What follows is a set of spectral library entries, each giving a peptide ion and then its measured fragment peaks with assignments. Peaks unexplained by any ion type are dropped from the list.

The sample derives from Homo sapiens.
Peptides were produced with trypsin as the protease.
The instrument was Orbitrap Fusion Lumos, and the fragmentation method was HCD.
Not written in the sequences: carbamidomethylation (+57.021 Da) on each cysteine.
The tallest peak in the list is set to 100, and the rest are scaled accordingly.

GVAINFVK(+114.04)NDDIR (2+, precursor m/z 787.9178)
BEGIN PEAKS
228.1346 : 42 = b3+
288.2036 : 54 = y2+
874.4437 : 52 = y6+
973.5058 : 40 = y7+
1120.5762 : 42 = y8+
1234.6165 : 100 = y9+
END PEAKS
ID confidence: near certain